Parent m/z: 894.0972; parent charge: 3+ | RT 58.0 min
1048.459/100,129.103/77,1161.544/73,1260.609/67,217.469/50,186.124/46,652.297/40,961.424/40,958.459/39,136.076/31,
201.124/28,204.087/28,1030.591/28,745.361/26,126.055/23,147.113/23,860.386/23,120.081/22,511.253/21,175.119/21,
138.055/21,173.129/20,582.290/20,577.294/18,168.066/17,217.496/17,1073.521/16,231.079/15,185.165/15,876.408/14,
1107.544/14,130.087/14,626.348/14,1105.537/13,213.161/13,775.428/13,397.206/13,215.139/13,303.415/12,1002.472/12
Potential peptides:
1. GKPTLESSSDAM[+15.9949]TVVLSTDYANSYK - 0.99
Elemental formula: C114H182N28O44S; Precursor error: +4.2 ppm; Intensity explained: 67%; Bonds covered: 14 of 24; Protein's organism: Mus musculus; Neutral mass: 2679.270 Da; Order not fixed by the main ion series: G1-K2, P3-E6, S7-D10, M12-V14, S23-Y24
Assignments: 129.103 [y1-H2O]; 130.087 [y1-NH3]; 136.076 [imm Y]; 147.113 [y1]; 173.129 [int. TV-CO]; 185.165 [int. VL-CO]; 186.124 [b2]; 201.124 [int. TV]; 213.161 [int. VL]; 215.139 [int. TL]; 397.206 [y3]; 511.253 [y4]; 582.290 [y5]; 626.348 [b6]; 652.297 [b13-H2O 2+]; 745.361 [y6]; 860.386 [y7]; 961.424 [y8]; 1002.472 [b10]; 1048.459 [y9]; 1073.521 [b11]; 1161.544 [y10]; 1260.609 [y11]

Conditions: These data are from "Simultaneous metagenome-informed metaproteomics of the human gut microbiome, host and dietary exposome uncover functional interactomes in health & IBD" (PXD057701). The study covers Homo sapiens and Mus musculus. Proteins were proteolysed with trypsin. Frag. method: HCD.